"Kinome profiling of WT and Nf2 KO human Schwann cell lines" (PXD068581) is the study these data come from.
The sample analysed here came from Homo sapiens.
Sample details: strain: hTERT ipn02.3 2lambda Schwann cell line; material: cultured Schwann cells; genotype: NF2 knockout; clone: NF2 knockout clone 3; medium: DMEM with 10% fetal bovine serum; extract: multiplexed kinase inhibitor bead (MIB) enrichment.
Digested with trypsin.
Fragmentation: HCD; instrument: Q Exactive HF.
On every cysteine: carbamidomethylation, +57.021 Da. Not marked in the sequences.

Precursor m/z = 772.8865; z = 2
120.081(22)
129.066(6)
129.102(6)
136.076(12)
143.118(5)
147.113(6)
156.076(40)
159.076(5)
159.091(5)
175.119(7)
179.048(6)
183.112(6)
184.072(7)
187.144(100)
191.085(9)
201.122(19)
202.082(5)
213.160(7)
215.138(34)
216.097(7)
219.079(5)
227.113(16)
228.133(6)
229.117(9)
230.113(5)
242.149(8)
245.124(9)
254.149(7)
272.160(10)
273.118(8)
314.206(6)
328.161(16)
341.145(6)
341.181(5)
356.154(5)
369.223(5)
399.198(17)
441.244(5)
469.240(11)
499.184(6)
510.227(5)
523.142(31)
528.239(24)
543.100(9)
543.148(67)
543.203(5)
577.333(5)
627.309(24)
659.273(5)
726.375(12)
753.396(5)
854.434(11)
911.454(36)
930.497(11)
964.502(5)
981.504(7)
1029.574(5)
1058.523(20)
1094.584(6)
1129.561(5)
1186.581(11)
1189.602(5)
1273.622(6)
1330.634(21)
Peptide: TLGSGAFGQVVEATAH - very strong
Modifications: none | Calculated mass: 1543.7631 Da | From protein: Platelet-derived growth factor receptor beta (PDGFRB, P09619) | Protein positions: 605-620 | Organism: Homo sapiens | Termini: one end was not made by the enzyme | Order taken from the database: T1-L2
Peak labels: 156.076 is y1+ +H, 227.113 is y2+ +A, 328.161 is y3+ +T, 399.198 is y4+ +A, 528.239 is y5+ +E, 627.309 is y6+ +V, 726.375 is y7+ +V, 854.434 is y8+ +Q, 911.454 is y9+ +G, 1058.523 is y10+ +F, 1129.561 is y11+ +A, 1186.581 is y12+ +G, 1273.622 is y13+ +S, 1330.634 is y14+ +G, 215.138 is b2+ +TL, 272.160 is b3+ +G, 510.227 is y5-H2O+, 254.149 is b3-H2O+, 341.181 is b4-H2O+, 469.240 is b6-H2O+, 187.144 is a2+, 129.066 is internal GA, 184.072 is internal GSG-H2O, 201.122 is internal VE-CO, 202.082 is internal GSG, 216.097 is internal SGA, 228.133 is internal QV, 229.117 is internal VE, 273.118 is internal GSGA, 120.081 is imm. F